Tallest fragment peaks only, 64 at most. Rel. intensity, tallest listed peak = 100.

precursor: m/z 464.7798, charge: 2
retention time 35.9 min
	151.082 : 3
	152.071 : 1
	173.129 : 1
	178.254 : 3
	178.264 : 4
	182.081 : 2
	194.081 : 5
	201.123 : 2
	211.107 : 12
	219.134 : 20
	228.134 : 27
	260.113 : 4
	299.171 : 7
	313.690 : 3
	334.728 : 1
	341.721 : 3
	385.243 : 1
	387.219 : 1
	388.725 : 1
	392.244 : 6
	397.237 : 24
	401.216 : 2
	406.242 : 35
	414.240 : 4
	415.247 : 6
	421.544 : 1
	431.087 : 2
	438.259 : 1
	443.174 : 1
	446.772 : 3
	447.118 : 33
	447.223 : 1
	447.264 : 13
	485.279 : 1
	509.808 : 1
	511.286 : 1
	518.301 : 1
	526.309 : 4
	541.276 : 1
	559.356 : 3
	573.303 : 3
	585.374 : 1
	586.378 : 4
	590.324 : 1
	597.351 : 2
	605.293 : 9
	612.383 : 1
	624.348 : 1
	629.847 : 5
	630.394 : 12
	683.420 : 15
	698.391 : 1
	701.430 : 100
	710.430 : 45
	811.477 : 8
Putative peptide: VQAARALTV (highly likely, 90%)
PTMs: none; Molecular formula: C40H73N13O12; Explained intensity: 71%; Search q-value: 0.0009; Protein: Claudin-5 (CLDN5, O00501); Location: 77-85; Protein's organism: Homo sapiens; Neutral mass: 927.545 Da; Residues whose order the peaks leave open: none
Fragment assignments: y2 at 219.134 | y5 at 559.356 | y6 at 630.394 | y7 at 701.430 | y8^2 at 415.247 | b2 at 228.134 | b3 at 299.171 | b5 at 526.309 | b6 at 597.351 | b7 at 710.430 | b8 at 811.477 | b8^2 at 406.242 | y2-18 at 201.123 | y4-18 at 385.243 | y6-18 at 612.383 | y7-18 at 683.420 | b2-17 at 211.107 | b8-18^2 at 397.237

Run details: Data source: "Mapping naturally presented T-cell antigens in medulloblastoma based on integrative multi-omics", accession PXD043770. This one is from Homo sapiens. Sample conditions: material: brain tumor tissue; clinical group: medulloblastoma; extract: HLA class I immunoprecipitation (W6/32). Proteolytic digestion was not part of the sample preparation. The peptide ions were fragmented by CID; the mass spectrometer was Orbitrap Fusion Lumos.